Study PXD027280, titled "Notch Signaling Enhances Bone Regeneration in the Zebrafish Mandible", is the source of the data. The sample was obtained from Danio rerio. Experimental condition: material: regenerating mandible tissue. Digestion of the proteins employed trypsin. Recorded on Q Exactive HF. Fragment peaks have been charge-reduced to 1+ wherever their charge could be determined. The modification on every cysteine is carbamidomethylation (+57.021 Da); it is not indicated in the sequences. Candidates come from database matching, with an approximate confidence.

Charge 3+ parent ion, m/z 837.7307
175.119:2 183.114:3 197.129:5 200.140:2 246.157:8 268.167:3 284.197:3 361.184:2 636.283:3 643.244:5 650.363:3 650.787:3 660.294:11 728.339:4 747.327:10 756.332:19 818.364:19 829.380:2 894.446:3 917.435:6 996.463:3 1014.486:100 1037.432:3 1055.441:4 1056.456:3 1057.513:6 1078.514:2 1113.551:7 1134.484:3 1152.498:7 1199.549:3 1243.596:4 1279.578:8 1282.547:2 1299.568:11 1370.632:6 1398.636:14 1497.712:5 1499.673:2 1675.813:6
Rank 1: FNDEHIPDSPFVVPVASPSDDAR, 0.99
Mods: none
Elemental formula: C111H163N29O38
Calculated monoisotopic mass: 2510.1714 Da
Precursor error: -0.4 ppm
Explained intensity: 83%
From protein: Filamin-A isoform X1 (flna, A0A8M3AYA1)
Taxon: Danio rerio
Observed mass: 2510.170 Da
Fragment annotation:
175.119 → y1
246.157 → y2
361.184 → y3
660.294 → y6
747.327 → y7
818.364 → y8
917.435 → y9
1014.486 → y10
1113.551 → y11
643.244 → b5
756.332 → b6
1055.441 → b9
1152.498 → b10
1299.568 → b11
1398.636 → b12
1497.712 → b13
1037.432 → b9-H2O
1134.484 → b10-H2O
1282.547 → b11-NH3
1675.813 → b15-H2O
728.339 → a6
1370.632 → a12
197.129 → int VP
268.167 → int PVA